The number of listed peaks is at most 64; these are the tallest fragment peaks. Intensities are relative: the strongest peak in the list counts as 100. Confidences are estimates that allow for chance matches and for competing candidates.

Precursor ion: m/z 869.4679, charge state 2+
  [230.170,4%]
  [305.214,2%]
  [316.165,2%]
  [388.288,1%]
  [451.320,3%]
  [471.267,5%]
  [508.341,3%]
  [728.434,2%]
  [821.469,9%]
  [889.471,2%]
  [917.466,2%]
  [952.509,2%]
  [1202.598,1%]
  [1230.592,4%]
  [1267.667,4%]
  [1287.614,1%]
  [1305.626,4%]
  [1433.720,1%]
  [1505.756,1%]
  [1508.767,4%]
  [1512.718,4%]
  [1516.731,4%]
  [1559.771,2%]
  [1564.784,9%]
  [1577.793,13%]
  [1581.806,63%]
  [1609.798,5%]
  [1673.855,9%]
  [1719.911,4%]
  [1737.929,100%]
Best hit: LSNRPAFMPSEGK[+304.2071]
Posterior probability: 45%
Competing matches: ISNRPAFMPSEGK[+304.2071] 45%
The sequence fits with Ile and with Leu.
Marked peaks (first sequence):
* 1737.929 = p
* 821.469 = y5
* 471.267 = b4
* 1267.667 = y9
* 1230.592 = b11
* 508.341 = y2
* 451.320 = y1
* 305.214 = cleaved tag
* 952.509 = y6
* 917.466 = b8
* 889.471 = a8
* 1202.598 = a11
* 1287.614 = b12

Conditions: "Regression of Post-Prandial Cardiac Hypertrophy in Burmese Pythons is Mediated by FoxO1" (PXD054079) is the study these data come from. The sample was taken from Python bivittatus. Experimental condition: material: heart ventricle tissue; mixed: pooled feeding timepoints (TMT multiplex). The proteins were cleaved with trypsin. Analysis was carried out on Q Exactive HF-X. Peaks come from MaxQuant's processed lists, in which most multiply charged fragments are given as 1+.